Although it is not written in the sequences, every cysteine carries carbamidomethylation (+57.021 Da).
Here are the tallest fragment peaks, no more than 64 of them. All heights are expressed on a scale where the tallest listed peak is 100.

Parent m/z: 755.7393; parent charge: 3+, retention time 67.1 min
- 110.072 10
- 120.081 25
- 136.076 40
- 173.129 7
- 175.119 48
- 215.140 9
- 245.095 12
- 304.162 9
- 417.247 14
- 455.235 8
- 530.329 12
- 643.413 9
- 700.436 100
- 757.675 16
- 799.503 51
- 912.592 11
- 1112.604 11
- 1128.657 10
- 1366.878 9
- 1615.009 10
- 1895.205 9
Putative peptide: ESALSLASTGGYTDIVGLLLER (confidence 0.90)
Mods: none; Formula: C99H165N25O35; Monoisotopic mass: 2264.1900 Da; Precursor mass error: +2.7 ppm; Share of listed intensity explained: 71%; Protein: DNA-binding protein RFXANK (RFXANK, O14593); Observed mass: 2264.196 Da; Residues whose order the peaks leave open: E1-Y12, T13-D14
Labelled peaks: 136.076 imm Y | 175.119 y1 | 304.162 y2 | 417.247 y3 | 530.329 y4 | 643.413 y5 | 700.436 y6 | 799.503 y7 | 912.592 y8 | 1128.657 y10

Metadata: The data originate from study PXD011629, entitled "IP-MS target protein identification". Proteins were cut into peptides with trypsin. Fragmented by HCD.